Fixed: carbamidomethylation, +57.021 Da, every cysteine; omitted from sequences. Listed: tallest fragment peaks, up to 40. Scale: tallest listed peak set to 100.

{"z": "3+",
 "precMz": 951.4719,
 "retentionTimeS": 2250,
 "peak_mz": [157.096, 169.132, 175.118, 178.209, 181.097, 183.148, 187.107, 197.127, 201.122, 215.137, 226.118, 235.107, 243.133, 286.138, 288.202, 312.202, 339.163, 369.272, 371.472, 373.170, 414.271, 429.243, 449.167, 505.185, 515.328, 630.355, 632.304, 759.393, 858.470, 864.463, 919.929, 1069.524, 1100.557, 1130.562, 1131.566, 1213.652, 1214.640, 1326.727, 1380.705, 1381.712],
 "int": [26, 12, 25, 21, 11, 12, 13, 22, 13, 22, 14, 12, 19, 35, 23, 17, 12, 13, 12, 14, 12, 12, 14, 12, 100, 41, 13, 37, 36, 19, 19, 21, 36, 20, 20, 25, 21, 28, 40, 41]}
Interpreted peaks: 175.118 (y1), 288.202 (y2), 515.328 (y5), 630.355 (y6), 759.393 (y7), 858.470 (y8), 1100.557 (y10), 1213.652 (y11), 1326.727 (y12), 157.096 (b2), 286.138 (b3), 187.107 (internal-SV), 197.127 (internal-IT-H2O), 215.137 (internal-IT), 243.133 (internal-EI), 373.170 (internal-VADS)
Likeliest peptide: GVEITSEVADSDHSVILNQVEN[Deamidated]GVAIR - 90%
Modified residues: deamidation on N22
Chemical formula: C120H198N34O46
Monoisotopic mass: 2851.4199 Da
Error: -9.1 ppm
Intensity explained: 55%
Bond coverage: 11 of 26
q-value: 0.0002
Protein: Aspartate carbamoyltransferase catalytic subunit (pyrB, A5FB79)
Position in protein: 270-296
Species: Flavobacterium johnsoniae
Residues whose order the peaks leave open: G1-V2, I4-V15, N18-Q19, G23-A25

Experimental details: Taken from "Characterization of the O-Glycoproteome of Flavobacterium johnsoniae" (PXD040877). Organism of origin: Flavobacterium johnsoniae UW101. Sample details: strain: UW101; material: soluble fraction; extract: SDS-PAGE gel bands, trypsin digest. Peptides were produced with trypsin as the protease. MS/MS acquired on Orbitrap Fusion Lumos.